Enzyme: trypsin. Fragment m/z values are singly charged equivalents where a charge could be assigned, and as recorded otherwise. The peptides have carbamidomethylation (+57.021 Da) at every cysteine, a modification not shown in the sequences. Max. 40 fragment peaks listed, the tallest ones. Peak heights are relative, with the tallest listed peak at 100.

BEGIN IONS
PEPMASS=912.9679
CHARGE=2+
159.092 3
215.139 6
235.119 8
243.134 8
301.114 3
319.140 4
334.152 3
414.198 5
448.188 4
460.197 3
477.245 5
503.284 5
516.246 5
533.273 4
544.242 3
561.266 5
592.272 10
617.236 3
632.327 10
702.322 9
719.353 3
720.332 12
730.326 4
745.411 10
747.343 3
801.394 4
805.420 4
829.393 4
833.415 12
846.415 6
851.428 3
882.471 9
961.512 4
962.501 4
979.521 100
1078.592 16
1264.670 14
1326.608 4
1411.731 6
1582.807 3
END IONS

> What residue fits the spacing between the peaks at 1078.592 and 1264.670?
Delta = 186.078; match: tryptophan (W) (residue mass 186.079).

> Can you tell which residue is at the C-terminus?
K, lysine.

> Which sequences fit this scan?
LEGNFWVPHIEDQLK (0.99)

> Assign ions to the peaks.
159.092 immonium W; 215.139 a2; 235.119 internal-PH; 243.134 b2; 301.114 internal-EGN; 319.140 internal-GNF; 414.198 b4; 477.245 internal-PHIE; 503.284 y4; 533.273 a5; 544.242 b5-NH3; 561.266 b5; 592.272 internal-PHIED; 632.327 y5; 719.353 a6; 720.332 internal-PHIEDQ; 730.326 b6-NH3; 745.411 y6; 747.343 b6; 829.393 b7-NH3; 846.415 b7; 882.471 y7; 961.512 y8-H2O; 962.501 y8-NH3; 979.521 y8; 1078.592 y9; 1264.670 y10; 1411.731 y11; 1582.807 y13

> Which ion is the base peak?
Peak at m/z 979.521, assigned y8: the last 8 residues (PHIEDQLK), charge 1+.

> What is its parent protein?
Ras suppressor protein 1 (LOC118268561, A0A2H1VVK9, Spodoptera frugiperda), residues 227 to 241 (shared; other genes: 2).

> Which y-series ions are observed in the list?
y4, y5, y6, y7, y8, y9, y10, y11 and y13.